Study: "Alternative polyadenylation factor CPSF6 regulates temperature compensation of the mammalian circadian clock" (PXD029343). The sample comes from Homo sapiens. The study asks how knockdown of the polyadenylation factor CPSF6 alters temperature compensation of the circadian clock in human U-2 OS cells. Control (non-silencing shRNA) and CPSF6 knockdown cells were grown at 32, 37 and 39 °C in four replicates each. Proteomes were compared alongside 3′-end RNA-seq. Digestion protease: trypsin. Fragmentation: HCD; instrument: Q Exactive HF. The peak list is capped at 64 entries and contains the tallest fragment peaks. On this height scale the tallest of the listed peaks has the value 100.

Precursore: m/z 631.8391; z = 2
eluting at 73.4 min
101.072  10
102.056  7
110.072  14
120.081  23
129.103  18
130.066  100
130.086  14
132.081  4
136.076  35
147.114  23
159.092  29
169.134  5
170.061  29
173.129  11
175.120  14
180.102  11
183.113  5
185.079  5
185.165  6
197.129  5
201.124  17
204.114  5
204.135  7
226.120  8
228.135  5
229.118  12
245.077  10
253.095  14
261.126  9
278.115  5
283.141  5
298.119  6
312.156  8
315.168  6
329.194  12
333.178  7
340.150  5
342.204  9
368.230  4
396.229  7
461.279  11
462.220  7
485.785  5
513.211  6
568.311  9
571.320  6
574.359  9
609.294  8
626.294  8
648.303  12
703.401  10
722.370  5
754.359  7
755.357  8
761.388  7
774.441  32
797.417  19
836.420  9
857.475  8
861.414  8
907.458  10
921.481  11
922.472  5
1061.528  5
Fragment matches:
147.11  y(1) +K
461.28  y(4) +SNL
574.36  y(5) +I
703.40  y(6) +E
774.44  y(7) +A
921.48  y(8) +M(ox)
229.12  b(2) +LD
342.20  b(3) +L
129.10  y(1)-H2O
130.09  y(1)-NH3
857.48  y(8)-CH4SO
201.12  a(2)
102.06  imm(E)
ID: LDLM(ox)AEISNLK
Match probability: 0.99
Could also be: n/a
PTMs: oxidation on M4
Chemical formula: C54H95N13O19S
Calculated monoisotopic mass: 1261.6588 Da
Error: +3.8 ppm
Bonds covered: 7 of 10
Organism: Homo sapiens
Order taken from the database: L1-D2, S8-L10